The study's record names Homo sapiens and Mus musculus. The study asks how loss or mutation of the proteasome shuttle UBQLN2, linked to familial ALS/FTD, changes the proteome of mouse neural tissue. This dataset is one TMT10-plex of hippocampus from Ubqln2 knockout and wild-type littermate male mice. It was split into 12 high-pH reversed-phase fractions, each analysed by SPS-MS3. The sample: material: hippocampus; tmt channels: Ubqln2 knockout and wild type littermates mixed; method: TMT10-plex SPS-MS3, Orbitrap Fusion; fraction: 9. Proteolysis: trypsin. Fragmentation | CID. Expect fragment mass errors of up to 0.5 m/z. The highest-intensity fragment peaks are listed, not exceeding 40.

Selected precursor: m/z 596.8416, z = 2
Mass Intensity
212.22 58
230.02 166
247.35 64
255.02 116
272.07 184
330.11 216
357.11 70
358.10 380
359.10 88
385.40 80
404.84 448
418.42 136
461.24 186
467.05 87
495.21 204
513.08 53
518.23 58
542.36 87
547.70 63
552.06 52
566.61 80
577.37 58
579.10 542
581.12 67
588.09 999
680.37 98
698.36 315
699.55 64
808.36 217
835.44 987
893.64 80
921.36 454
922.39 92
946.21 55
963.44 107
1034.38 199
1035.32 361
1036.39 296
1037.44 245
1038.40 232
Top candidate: (+229.16)-QHGQQLPR
ID confidence: 0.99
Modified residues: a TMT 6/10/11-plex tag on the N-terminus | Explained intensity: 62% | Cleavages seen: 5 of 7 | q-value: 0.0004 | Protein match: Metabotropic glycine receptor (Gpr158, Q8C419) | Location: 44-51 | Protein's organism: Mus musculus
Fragment annotation:
y2-NH3: 255.02
y2: 272.07
a1: 330.11
b1: 358.10
b1 isotope: 359.10
b5^2+: 404.84
y7^2+: 418.42
b6^2+: 461.24
b2: 495.21
p-H2O^2+: 588.09
b4: 680.37
y6: 698.36
y6 isotope: 699.55
b5: 808.36
y7: 835.44
b6: 921.36
b6 isotope: 922.39